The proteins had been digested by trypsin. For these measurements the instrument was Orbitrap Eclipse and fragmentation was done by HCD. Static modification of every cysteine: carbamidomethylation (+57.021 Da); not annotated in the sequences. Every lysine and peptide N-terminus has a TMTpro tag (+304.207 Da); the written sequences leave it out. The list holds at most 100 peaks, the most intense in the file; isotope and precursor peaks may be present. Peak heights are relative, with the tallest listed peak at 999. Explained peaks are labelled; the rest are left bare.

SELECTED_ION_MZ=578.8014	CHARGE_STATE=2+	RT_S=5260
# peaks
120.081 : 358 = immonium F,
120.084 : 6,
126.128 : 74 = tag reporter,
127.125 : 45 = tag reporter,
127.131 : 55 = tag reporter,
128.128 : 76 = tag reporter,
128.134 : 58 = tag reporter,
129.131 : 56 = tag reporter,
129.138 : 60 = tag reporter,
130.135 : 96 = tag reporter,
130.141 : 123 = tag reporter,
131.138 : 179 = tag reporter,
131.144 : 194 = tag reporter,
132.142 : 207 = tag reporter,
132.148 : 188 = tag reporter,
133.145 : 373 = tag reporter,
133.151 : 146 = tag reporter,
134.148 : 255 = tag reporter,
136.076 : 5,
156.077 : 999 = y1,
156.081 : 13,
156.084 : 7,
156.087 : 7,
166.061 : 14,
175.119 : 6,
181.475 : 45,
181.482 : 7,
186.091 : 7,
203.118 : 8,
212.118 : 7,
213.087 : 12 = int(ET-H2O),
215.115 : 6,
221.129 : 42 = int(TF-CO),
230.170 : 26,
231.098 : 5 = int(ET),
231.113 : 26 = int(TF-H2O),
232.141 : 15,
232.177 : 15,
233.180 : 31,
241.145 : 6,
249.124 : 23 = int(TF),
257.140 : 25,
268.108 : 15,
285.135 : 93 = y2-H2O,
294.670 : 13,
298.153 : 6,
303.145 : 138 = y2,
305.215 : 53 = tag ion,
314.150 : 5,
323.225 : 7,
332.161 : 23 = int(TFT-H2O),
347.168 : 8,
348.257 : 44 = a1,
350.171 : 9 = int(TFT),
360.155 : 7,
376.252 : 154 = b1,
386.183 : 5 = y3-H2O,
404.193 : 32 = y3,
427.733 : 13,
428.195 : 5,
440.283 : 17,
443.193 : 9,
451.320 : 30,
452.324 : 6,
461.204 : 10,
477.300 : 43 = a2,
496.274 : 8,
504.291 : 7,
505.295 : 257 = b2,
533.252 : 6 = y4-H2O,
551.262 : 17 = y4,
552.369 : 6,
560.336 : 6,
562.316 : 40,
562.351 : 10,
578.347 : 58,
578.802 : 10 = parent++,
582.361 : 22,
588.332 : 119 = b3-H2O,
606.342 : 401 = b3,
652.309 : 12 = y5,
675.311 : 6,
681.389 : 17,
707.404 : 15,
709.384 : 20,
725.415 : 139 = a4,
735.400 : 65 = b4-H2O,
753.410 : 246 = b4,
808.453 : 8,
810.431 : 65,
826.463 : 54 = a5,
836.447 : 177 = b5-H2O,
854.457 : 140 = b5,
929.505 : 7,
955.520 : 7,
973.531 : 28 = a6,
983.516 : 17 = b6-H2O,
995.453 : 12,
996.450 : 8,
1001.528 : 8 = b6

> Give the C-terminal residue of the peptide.
H (histidine).

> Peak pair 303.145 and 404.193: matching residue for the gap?
The separation is 101.048, consistent with threonine (T) at residue mass 101.048.

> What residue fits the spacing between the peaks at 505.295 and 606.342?
The distance between the peaks is 101.047, which fits the residue mass of threonine (T), 101.048.

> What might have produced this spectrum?
  AETFTFH | secure, 99%

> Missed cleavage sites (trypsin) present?
Missed cleavages: none.

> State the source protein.
Albumin (ALB, P02768, Homo sapiens), residues 528 to 534 (other genes whose proteins hold it: 1).

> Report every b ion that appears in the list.
b1, b2, b3, b4, b5 and b6.

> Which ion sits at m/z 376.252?
You are looking at b1 at m/z 376.252, which corresponds to the first residue (A), charge 1+.